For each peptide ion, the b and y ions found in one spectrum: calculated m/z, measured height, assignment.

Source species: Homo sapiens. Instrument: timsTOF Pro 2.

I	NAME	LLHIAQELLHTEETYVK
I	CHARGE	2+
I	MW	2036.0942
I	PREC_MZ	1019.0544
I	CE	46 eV
364.234|71 b3
477.318|56 b4
510.292|42 y4
639.335|34 y5
676.414|54 b6
768.377|18 y6
805.457|100 b7
869.425|36 y7
1006.484|48 y8
1031.625|46 b9
1119.568|51 y9
1673.875|27 y14

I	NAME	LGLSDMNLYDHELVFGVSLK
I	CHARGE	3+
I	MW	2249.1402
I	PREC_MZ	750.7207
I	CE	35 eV
260.197|33 y2
284.197|45 b3
347.229|34 y3
371.229|56 b4
486.256|23 b5
503.319|26 y5
564.824|49 y10++
617.296|35 b6
650.387|47 y6
694.811|35 b12++
703.869|26 y12++
731.339|33 b7
749.456|44 y7
751.353|58 b13++
760.411|41 y13++
817.433|32 y14++
844.423|16 b8
862.540|24 y8
882.953|55 y15++
940.467|60 y16++
983.983|100 y17++
991.582|24 y9
1040.525|46 y18++
1052.525|53 b19++
1069.035|69 y19++
1128.641|38 y10
1243.668|35 y11
1406.731|16 y12
1633.858|23 y14

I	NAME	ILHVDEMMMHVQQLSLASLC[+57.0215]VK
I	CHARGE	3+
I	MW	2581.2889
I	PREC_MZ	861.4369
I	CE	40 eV
406.212|31 y3
673.379|55 y12++
732.843|51 b12++
741.909|33 y13++
796.873|35 b13++
853.415|42 b14++
877.481|100 y8
953.473|36 b16++
990.565|34 y9
1032.507|10 b18++
1118.624|28 y10
1178.568|25 y20++
1464.680|15 b12
1592.738|32 b13

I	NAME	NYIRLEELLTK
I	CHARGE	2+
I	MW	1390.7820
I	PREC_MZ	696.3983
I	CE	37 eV
248.160|100 y2
361.245|59 y3
391.198|47 b3
474.329|98 y4
547.299|51 b4
603.371|61 y5
789.425|33 b6
845.498|62 y7
918.468|92 b7
1001.599|41 y8
1031.552|77 b8
1114.683|6 y9
1144.636|36 b9
1245.684|40 b10

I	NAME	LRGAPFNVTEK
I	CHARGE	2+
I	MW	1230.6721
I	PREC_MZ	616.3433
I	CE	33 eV
276.155|100 y2
377.203|56 y3
476.271|58 y4
590.314|82 y5
642.372|58 b6
756.415|39 b7
855.484|45 b8
956.531|78 b9
962.494|39 y9
1085.574|55 b10

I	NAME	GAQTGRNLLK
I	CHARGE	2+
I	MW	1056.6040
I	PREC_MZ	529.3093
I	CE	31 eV
358.172|49 b4
643.425|42 y5
685.338|100 b7
700.446|36 y6
798.422|6 b8
801.494|28 y7
911.506|37 b9
929.553|14 y8

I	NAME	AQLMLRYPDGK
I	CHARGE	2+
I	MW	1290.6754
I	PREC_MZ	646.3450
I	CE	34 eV
200.103|87 b2
313.187|89 b3
416.214|45 y4
444.228|53 b4
579.277|55 y5
713.413|53 b6
735.378|100 y6
848.462|37 y7
876.476|44 b7
979.503|93 y8
1088.556|82 b9
1092.587|49 y9
1145.577|13 b10

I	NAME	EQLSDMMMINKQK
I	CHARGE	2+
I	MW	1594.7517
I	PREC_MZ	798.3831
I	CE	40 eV
517.309|59 y4
892.474|100 y7
1023.515|80 y8
1138.542|64 y9
1338.658|30 y11

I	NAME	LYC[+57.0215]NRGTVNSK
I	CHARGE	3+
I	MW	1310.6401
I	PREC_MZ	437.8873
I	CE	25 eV
348.188|60 y3
518.254|100 y9++
599.785|57 y10++
605.325|29 y6
865.398|25 b7
875.469|28 y8

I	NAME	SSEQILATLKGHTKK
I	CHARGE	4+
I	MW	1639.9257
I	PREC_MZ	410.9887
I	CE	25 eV
275.208|100 y2
432.173|49 b4
492.303|99 y9++
545.257|68 b5
570.336|30 y5
698.431|35 y6
811.515|23 y7

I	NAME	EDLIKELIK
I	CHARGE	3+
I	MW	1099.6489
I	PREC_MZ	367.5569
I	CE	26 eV
245.077|71 b2
358.161|75 b3
471.245|59 b4
630.419|100 y5
728.383|41 b6
743.503|58 y6
841.467|29 b7